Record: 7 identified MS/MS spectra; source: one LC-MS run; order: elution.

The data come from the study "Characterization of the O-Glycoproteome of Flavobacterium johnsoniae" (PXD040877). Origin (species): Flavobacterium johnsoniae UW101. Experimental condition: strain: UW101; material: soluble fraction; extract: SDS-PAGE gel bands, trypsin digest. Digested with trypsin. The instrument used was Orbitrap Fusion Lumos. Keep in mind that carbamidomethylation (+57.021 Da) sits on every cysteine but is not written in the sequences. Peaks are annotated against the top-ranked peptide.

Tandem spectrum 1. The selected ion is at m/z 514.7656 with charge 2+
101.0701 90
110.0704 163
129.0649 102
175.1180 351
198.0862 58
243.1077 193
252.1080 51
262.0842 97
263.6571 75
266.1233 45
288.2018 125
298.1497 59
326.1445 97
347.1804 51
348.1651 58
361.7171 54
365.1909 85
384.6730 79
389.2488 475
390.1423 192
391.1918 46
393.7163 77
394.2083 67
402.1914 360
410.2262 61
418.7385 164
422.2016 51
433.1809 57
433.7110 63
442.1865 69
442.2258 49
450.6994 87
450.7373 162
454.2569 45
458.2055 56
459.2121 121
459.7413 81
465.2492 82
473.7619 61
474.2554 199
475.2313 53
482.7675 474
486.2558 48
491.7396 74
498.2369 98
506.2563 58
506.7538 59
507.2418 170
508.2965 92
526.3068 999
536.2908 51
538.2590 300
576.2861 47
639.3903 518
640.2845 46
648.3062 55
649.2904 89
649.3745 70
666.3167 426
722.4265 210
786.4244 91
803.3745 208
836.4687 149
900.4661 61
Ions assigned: a2 101.0701 | immonium H 110.0704 | b2 129.0649 | y1 175.1180 | b3 243.1077 | int NM[Oxidation] 262.0842 | y4^2 263.6571 | y2 288.2018 | b4-CH4SO 326.1445 | y6-CH4SO^2 361.7171 | y3 389.2488 | b4 390.1423 | y6^2 393.7163 | y7-CH4SO^2 418.7385 | y7-NH3^2 442.2258 | y7^2 450.7373 | y8-CH4SO^2 454.2569 | precursor-CH4SO^2 482.7675 | y8^2 486.2558 | precursor-NH3^2 506.2563 | precursor-NH3^2 isotope 506.7538 | y4-H2O 508.2965 | y4 526.3068 | b6-CH4SO 576.2861 | y5 639.3903 | b6 640.2845 | y6-CH4SO 722.4265 | y6 786.4244 | y7-CH4SO 836.4687 | y7 900.4661
Top hit: GANM[Oxidation]IHTIR (prob. 0.99)
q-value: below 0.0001
Likely interfering peptide: LNHQFTDR (2+), giving b3 365.1909 | y3 391.1918 | y4 538.2590 | y5 666.3167 | y6 803.3745

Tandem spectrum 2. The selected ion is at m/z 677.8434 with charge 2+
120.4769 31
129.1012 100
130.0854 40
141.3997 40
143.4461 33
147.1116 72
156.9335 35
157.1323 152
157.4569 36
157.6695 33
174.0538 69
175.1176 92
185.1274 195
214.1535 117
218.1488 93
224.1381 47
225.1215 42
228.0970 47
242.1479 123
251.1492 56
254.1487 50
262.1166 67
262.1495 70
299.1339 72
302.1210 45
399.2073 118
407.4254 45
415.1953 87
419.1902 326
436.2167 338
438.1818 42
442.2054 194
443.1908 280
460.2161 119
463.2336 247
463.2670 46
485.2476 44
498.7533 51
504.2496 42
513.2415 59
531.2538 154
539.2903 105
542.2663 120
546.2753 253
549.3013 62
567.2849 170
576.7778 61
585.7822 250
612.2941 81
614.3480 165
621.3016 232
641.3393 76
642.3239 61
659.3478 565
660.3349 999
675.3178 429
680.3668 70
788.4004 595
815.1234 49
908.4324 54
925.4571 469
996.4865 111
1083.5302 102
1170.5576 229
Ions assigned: a2 157.1323 | y1 175.1176 | b2 185.1274 | int HI 251.1492 | b3-H2O 254.1487 | y2 262.1495 | y3 399.2073 | y7^2 463.2336 | y8^2 498.7533 | a6 539.2903 | y9^2 542.2663 | y4 546.2753 | b6 567.2849 | y10-H2O^2 576.7778 | y10^2 585.7822 | y11-H2O^2 612.2941 | y11^2 621.3016 | y5 675.3178 | b7 680.3668 | y6 788.4004 | y7-NH3 908.4324 | y7 925.4571 | y8 996.4865 | y9 1083.5302 | y10 1170.5576
Top hit: IASSAHIEFHSR (prob. 0.99)
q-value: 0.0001

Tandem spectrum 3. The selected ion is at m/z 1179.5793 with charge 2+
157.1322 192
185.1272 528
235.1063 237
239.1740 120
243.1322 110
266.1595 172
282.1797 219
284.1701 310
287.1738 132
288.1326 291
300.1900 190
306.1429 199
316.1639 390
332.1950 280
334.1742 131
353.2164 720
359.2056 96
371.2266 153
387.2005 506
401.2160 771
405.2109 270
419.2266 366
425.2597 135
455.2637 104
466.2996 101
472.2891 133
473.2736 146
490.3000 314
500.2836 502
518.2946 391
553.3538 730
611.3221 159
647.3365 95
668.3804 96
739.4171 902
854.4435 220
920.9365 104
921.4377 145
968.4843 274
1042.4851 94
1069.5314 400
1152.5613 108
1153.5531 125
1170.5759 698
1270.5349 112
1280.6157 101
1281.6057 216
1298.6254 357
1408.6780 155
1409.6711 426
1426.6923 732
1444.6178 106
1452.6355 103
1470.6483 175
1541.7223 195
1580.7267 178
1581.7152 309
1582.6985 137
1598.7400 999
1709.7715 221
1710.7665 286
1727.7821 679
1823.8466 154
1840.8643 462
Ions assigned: a2 157.1322 | b2 185.1272 | int FS 235.1063 | int IE 243.1322 | y2-H2O 266.1595 | int SVI-H2O 282.1797 | y2 284.1701 | int AFS-H2O 288.1326 | int SVI 300.1900 | int AFS 306.1429 | int FSV-H2O 316.1639 | b3 332.1950 | int FSV 334.1742 | b4-H2O 401.2160 | int AFSV 405.2109 | b4 419.2266 | a5 490.3000 | b5-H2O 500.2836 | b5 518.2946 | y4 553.3538 | y5 668.3804 | y6 739.4171 | y7 854.4435 | y16^2 920.9365 | y16^2 isotope 921.4377 | y8 968.4843 | y9 1069.5314 | y10-H2O 1152.5613 | y10-NH3 1153.5531 | y10 1170.5759 | y11-H2O 1280.6157 | y11-NH3 1281.6057 | y11 1298.6254 | y12-H2O 1408.6780 | y12-NH3 1409.6711 | y12 1426.6923 | y13 1541.7223 | y14-H2O 1580.7267 | y14-NH3 1581.7152 | y14 1598.7400 | y15-H2O 1709.7715 | y15-NH3 1710.7665 | y15 1727.7821 | y16-NH3 1823.8466 | y16 1840.8643
Top hit: IAFSVIEGDQQTTNDADRIHK (prob. 0.99)
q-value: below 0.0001

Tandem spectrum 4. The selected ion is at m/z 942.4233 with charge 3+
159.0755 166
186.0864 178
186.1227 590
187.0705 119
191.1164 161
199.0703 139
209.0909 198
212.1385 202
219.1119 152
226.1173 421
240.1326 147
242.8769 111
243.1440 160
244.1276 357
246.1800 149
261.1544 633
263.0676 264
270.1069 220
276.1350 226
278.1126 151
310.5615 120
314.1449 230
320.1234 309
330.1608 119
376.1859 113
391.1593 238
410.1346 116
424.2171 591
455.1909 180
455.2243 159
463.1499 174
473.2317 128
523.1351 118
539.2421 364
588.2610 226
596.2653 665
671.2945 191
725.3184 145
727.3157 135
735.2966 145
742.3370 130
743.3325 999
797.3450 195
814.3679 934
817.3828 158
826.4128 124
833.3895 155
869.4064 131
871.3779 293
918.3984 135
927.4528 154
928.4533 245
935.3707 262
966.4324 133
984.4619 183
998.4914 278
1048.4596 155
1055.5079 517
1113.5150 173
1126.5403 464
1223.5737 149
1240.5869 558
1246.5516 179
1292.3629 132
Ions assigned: b2 159.0755 | int NA 186.0864 | int GK 186.1227 | int EG 187.0705 | int AF-CO 191.1164 | int AF 219.1119 | y2-H2O 243.1440 | y2-NH3 244.1276 | y2 261.1544 | int DM[Oxidation] 263.0676 | b3-H2O 270.1069 | int M[Oxidation]K 276.1350 | int YN 278.1126 | int NAGA 314.1449 | int FGD 320.1234 | int LFD 376.1859 | int KDM[Oxidation] 391.1593 | int FDM[Oxidation] 410.1346 | y3 424.2171 | b5-H2O 455.2243 | int DM[Oxidation]AE 463.1499 | b5 473.2317 | y4 539.2421 | b6 588.2610 | y5 596.2653 | b7-CH4SO 671.2945 | y6-H2O 725.3184 | b7 735.2966 | b8-CH4SO 742.3370 | y6 743.3325 | y7-NH3 797.3450 | y7 814.3679 | b9-CH4SO 871.3779 | y8 927.4528 | b9 935.3707 | b10-CH4SO 984.4619 | y9 998.4914 | b10 1048.4596 | y10 1055.5079 | y11 1126.5403 | y12-NH3 1223.5737 | y12 1240.5869 | b12-CH4SO 1246.5516
Top hit: ASEGKDM[Oxidation]AELFDM[Oxidation]KNAGAIAFGDYNK (prob. 0.99)
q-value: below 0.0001

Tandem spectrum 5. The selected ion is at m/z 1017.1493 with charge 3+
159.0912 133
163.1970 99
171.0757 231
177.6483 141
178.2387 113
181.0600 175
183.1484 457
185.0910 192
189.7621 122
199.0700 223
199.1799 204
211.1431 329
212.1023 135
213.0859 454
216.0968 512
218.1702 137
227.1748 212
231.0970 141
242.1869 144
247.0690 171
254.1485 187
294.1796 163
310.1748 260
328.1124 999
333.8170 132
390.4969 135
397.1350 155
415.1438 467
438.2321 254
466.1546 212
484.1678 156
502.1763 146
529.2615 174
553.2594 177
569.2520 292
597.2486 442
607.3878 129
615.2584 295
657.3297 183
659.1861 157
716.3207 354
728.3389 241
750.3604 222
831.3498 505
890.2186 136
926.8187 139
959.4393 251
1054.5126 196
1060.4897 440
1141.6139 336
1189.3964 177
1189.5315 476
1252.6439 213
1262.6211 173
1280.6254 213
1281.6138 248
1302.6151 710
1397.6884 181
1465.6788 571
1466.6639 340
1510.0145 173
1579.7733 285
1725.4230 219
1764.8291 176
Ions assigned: b2-NH3 199.0700 | b2 216.0968 | y2 310.1748 | int PDD 328.1124 | int PDDS 415.1438 | y3 438.2321 | int PDDSS 502.1763 | y4 553.2594 | int PDDSSL 615.2584 | y5 716.3207 | y6 831.3498 | y7 959.4393 | y8 1060.4897 | y9 1189.5315 | y10 1302.6151 | y11 1465.6788
Top hit: TNPDDSSLILTEANLYLETKDYDQYK (prob. 0.90)
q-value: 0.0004

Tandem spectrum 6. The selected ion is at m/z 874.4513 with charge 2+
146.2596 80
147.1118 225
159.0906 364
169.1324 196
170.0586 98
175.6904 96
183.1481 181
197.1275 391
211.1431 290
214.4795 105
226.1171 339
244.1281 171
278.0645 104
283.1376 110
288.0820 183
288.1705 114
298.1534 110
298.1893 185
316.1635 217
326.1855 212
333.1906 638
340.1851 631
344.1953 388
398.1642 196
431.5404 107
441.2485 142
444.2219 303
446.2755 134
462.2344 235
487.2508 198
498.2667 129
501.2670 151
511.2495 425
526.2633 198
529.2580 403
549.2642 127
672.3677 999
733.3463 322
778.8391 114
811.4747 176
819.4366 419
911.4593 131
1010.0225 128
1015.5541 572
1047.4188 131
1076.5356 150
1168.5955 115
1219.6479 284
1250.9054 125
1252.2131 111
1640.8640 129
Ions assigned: y1 147.1118 | immonium W 159.0906 | int PV-CO 169.1324 | int PL-CO 183.1481 | int PV 197.1275 | int PL 211.1431 | int DK 244.1281 | b3 288.0820 | y2-NH3 316.1635 | y2 333.1906 | int PLE 340.1851 | int FPV 344.1953 | b4-H2O 398.1642 | int PVFP 441.2485 | y3-H2O 444.2219 | int KLGF 446.2755 | y3 462.2344 | int FPLE 487.2508 | a5 501.2670 | b5-H2O 511.2495 | int PLEW 526.2633 | b5 529.2580 | y5 672.3677 | b7 733.3463 | y6 819.4366 | b9-H2O 911.4593 | y8 1015.5541 | b10 1076.5356 | y10 1219.6479
Top hit: DGDKLGFPVFPLEWK (prob. 0.99)
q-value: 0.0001

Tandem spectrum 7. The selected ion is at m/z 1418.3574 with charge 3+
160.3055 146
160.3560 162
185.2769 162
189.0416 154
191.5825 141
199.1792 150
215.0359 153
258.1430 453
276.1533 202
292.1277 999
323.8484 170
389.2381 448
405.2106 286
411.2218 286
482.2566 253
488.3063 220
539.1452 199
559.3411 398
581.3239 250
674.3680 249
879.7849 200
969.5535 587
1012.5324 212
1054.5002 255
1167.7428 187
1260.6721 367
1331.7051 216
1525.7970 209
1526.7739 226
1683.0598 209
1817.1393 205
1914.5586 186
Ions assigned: y2-H2O 258.1430 | y2 276.1533 | b3 292.1277 | y3 389.2381 | b4 405.2106 | int PVVD 411.2218 | int PVVDA 482.2566 | y4 488.3063 | y5 559.3411 | int PVVDAV 581.3239 | y6 674.3680 | y9 969.5535 | y11 1260.6721 | y12 1331.7051 | y14 1525.7970
Top hit: GAYLYDEDGNKLIDYINSWGPMVLGHAYQPVVDAVIEK (prob. 0.90)
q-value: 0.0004